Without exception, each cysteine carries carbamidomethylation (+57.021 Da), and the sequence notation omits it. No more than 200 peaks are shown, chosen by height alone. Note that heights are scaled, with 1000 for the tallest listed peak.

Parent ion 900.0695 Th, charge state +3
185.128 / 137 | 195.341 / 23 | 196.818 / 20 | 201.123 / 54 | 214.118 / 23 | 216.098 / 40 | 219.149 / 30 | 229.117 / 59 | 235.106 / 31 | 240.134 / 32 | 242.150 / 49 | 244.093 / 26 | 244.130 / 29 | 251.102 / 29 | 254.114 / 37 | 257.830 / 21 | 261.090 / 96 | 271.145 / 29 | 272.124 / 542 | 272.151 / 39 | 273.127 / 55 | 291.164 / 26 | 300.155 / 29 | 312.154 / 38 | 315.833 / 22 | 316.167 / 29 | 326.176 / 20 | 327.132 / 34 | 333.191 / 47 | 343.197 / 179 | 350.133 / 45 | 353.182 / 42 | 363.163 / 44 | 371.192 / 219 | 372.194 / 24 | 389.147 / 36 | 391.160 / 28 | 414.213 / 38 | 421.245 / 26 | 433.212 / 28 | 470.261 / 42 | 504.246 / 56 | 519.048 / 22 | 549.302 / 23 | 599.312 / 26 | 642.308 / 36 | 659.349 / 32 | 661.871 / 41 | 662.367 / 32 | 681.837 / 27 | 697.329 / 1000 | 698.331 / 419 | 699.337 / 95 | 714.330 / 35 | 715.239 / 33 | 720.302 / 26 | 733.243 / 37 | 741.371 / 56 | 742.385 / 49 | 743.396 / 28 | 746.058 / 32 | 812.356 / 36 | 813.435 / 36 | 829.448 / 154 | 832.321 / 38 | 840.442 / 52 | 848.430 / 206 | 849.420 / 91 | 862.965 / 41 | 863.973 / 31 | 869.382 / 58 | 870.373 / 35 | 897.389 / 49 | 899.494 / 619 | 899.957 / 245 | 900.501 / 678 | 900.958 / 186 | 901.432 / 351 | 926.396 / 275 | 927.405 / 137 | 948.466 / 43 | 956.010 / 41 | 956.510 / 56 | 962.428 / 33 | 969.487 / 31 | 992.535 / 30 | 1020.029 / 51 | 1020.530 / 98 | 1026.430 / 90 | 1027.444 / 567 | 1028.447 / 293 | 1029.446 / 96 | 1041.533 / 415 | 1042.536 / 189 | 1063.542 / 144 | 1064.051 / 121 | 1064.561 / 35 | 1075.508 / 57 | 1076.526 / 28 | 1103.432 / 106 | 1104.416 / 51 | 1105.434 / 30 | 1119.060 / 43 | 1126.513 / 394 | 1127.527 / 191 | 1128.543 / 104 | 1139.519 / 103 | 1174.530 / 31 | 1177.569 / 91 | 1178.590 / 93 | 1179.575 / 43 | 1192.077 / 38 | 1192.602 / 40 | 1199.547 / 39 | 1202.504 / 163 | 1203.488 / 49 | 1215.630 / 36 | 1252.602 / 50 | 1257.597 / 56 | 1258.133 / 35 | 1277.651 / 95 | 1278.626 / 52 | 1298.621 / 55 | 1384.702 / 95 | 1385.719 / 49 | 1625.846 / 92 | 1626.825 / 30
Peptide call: AAEVPSSVVEDCDNVVTGGDPFYDR (99%)
PTMs: only the fixed ones; Precursor mass error: +0.1 ppm; Backbone bonds with an ion: 12 of 24; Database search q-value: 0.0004; Organism: Mus musculus; Observed mass: 2697.187 Da; Residues whose order the peaks leave open: A1-E3, P5-S7, D11-V15, P21-R25
Assigned peaks:
  697.329 y5+
  812.356 y6+
  869.382 y7+
  926.396 y8+
  1027.444 y9+
  1126.513 y10+
  272.124 b3+
  371.192 b4+
  642.308 b7+
  741.371 b8+
  840.442 b9+
  969.487 b10+
  254.114 b3-H2O+
  353.182 b4-H2O+
  244.130 a3+
  343.197 a4+
  201.123 internal VT
  214.118 internal NV
  216.098 internal TGG
  229.117 internal EV
  300.155 internal AEV
  327.132 internal GGDP
  470.261 internal PSSVV
  273.127 b3+ isotope
  372.194 b4+ isotope
  698.331 y5+ isotope
  699.337 y5+ 2nd isotope
  927.405 y8+ isotope
  1028.447 y9+ isotope
  1029.446 y9+ 2nd isotope
Probably co-isolated: ADYAQLLEDM(+15.99)QNAFR, charge 2, m/z 900.92; its peaks: b3+ 350.133, y7+ 897.389, y8+ 1026.430, y9+ 1139.519, y10+ 1252.602

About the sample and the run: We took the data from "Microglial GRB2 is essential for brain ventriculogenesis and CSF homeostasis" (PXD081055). Origin (species): Mus musculus. Sample details: material: whole brain; genotype: microglia-specific Grb2 knockout (Cx3cr1-Cre Grb2 fl/fl); health: hydrocephalus. Protease for the digest: trypsin. Instrument: Q Exactive Plus, HCD.